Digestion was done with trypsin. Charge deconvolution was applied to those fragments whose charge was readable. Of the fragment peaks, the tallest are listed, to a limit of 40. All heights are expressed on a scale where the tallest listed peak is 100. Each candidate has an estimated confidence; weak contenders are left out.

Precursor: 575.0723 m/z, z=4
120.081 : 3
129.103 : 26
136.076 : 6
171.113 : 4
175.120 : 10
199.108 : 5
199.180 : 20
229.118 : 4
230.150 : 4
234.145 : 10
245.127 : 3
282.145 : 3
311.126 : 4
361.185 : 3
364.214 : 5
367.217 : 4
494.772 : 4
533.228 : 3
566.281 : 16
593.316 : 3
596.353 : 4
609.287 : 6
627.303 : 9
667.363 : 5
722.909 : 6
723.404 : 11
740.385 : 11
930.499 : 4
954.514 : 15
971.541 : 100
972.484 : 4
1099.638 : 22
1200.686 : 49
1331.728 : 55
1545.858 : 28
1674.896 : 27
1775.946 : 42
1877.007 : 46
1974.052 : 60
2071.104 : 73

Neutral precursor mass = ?
Taking the proton mass 1.00728 off the m/z and then multiplying by 4 gives 2296.260 Da.

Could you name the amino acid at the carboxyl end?
Arginine [R].

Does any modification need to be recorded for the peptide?
No reportable modification.

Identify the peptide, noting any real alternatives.
LLPPTTETIMTKPFPIRGER [confident]

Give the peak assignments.
imm F (120.081), internal-PT-28 (171.113), y1 (175.120), internal-PT (199.108), a2 (199.180), internal-TK (230.150), internal-PF (245.127), y3 (361.185), y6^2 (364.214), y9^3 (367.217), internal-PPTTET (627.303), y12^2 (722.909), y16-17^2 (930.499), y8-17 (954.514), y8 (971.541), y9 (1099.638), y10 (1200.686), y11 (1331.728), y13 (1545.858), y14 (1674.896), y15 (1775.946), y16 (1877.007), y17 (1974.052), y18 (2071.104)

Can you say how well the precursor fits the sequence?
Error -0.5 ppm vs. calculated m/z 575.0726.